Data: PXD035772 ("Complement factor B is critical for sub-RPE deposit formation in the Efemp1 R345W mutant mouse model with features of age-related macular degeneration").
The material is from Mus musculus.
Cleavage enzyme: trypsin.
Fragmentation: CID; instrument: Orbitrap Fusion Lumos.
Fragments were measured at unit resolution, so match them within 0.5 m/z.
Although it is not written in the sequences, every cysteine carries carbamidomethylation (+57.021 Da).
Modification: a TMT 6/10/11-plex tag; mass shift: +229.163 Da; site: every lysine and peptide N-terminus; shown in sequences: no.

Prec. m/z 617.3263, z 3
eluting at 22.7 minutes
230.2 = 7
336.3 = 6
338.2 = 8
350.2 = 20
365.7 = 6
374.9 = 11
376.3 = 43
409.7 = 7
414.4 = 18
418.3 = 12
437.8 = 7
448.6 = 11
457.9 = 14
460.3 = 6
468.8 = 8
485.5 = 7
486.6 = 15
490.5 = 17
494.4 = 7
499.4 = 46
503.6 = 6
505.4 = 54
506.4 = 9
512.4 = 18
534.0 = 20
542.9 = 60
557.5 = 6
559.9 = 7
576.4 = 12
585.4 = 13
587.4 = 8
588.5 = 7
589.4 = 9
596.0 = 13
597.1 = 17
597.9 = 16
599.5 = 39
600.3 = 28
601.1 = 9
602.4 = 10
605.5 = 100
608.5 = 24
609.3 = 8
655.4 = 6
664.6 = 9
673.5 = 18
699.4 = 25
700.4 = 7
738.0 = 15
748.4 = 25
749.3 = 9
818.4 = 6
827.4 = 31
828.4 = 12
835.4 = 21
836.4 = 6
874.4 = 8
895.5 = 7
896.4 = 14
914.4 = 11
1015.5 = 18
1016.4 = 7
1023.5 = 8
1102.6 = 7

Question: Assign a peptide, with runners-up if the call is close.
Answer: QQNVQSTSQDEK, 99%

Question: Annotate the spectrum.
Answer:
376.3	y1 +K
505.4	y2 +E
748.4	y4 +QD
374.9	y4^2
835.4	y5 +S
418.3	y5^2
468.8	y6^2 +T
1023.5	y7 +S
512.4	y7^2
576.4	y8^2 +Q
699.4	b4
827.4	b5 +Q
414.4	b5^2
914.4	b6 +S
457.9	b6^2
1015.5	b7 +T
1102.6	b8 +S
673.5	b10^2 +QD
818.4	y5-NH3
896.4	b6-H2O
499.4	b7-H2O^2
542.9	b8-H2O^2
664.6	b10-H2O^2
738.0	b11^2 or y11-H2O^2
506.4	y2+i
700.4	b4+i
749.3	y4+i
828.4	b5+i
836.4	y5+i
1016.4	b7+i

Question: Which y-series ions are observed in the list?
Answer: y1, y2, y4, y5, y6, y7 and y8.

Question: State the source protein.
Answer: WASH complex subunit 4 (Washc4, Q3UMB9), residues 1090 to 1101.

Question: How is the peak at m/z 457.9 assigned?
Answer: The peak at m/z 457.9 comes from b6^2, that is, the first 6 residues (QQNVQS), charge 2+.